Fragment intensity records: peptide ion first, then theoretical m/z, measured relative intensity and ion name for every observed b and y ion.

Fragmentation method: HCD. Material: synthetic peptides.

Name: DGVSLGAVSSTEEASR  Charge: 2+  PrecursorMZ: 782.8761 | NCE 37
173.056	75	b2
175.119	128	y1
262.151	49	y2
272.124	166	b3
333.188	145	y3
359.156	114	b4
462.231	136	y4
472.240	12	b5
529.262	21	b6
591.273	49	y5
600.299	27	b7
692.321	90	y6
779.353	191	y7
866.385	723	y8
965.453	429	y9
1036.491	243	y10
1093.512	999	y11
1206.596	204	y12
1293.628	251	y13

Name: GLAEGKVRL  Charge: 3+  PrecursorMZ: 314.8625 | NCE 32
171.113	73	b2
286.698	159	y5++
288.203	180	y2
351.219	58	y6++
386.737	122	y7++
387.271	428	y3
515.366	101	y4
572.388	999	y5
701.430	180	y6
772.468	23	y7

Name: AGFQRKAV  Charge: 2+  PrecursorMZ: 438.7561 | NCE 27
118.086	95	y1
129.066	157	b2
189.123	244	y2
276.134	104	b3
301.193	60	y5++
317.218	83	y3
344.698	206	b6++
374.727	520	y6++
380.217	760	b7++
403.238	999	y7++
473.319	150	y4
560.294	69	b5
601.378	427	y5
688.389	397	b6
748.446	235	y6
759.426	60	b7
805.468	172	y7

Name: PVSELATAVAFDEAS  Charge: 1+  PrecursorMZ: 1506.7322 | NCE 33
197.128	302	b2
284.160	380	b3
413.203	999	b4
526.287	589	b5
597.324	849	b6
698.372	306	b7
769.409	412	b8
868.477	209	b9